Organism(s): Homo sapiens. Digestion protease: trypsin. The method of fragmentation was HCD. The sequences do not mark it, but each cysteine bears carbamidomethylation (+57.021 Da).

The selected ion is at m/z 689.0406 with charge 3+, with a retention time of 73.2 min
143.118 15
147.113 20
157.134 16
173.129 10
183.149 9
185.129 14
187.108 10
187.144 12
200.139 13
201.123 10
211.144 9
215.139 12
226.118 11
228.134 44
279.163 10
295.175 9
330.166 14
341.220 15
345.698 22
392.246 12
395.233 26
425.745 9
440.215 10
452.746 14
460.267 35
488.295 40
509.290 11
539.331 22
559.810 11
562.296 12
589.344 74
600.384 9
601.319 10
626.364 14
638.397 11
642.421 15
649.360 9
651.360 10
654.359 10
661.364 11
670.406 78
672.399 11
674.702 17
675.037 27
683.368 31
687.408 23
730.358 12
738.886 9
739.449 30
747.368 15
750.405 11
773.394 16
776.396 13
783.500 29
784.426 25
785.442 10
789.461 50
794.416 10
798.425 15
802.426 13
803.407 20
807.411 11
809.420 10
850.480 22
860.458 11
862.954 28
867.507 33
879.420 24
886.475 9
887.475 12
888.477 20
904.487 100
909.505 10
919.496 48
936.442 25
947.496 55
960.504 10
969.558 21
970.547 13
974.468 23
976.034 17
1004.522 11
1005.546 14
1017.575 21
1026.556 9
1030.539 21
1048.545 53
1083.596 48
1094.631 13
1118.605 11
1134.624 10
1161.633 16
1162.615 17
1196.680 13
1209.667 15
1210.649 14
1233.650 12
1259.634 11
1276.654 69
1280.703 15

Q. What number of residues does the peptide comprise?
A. It has 18 residues.

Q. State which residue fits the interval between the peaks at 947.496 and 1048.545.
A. The gap equals 101.049 and corresponds to threonine (T), which has a residue mass of 101.048.

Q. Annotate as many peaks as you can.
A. 147.11 -> y1 +K, 488.30 -> y4 +GQR, 589.34 -> y5 +T, 295.18 -> y5++, 345.70 -> y6++ +T, 789.46 -> y7 +V, 395.23 -> y7++, 904.49 -> y8 +D, 452.75 -> y8++, 1017.58 -> y9 +L, 509.29 -> y9++, 1118.61 -> y10 +T, 559.81 -> y10++, 798.43 -> y14++, 862.95 -> y15++ +E, 919.50 -> y16++ +L, 976.03 -> y17++ +L, 228.13 -> b2 +[Carbamyl]-AL, 341.22 -> b3 +L, 626.36 -> b5 +ER, 784.43 -> b7 +TG, 947.50 -> b8 +Y, 1048.55 -> b9 +T, 1161.63 -> b10 +L, 1276.65 -> b11 +D, 738.89 -> b13++ +VT, 886.48 -> y8-H2O, 1030.54 -> b9-H2O, 1259.63 -> b11-NH3, 809.42 -> b15-NH3++, 200.14 -> a2, 683.37 -> precursor-NH3+++, 173.13 -> VT-CO internal, 187.14 -> TL-CO internal, 201.12 -> VT internal, 215.14 -> TL internal, 330.17 -> TLD internal

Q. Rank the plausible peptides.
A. [Carbamyl]-ALLERTGYTLDVTTGQRK 0.99

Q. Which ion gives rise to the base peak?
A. m/z 904.487 is identified as y8, representing the last 8 residues (DVTTGQRK), charge 1+.

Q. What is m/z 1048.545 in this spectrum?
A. The ion at m/z 1048.545 is b9, corresponding to the first 9 residues (ALLERTGYT), charge 1+.

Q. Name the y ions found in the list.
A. y1, y4, y5, y6, y7, y8, y9, y10, y14, y15, y16 and y17.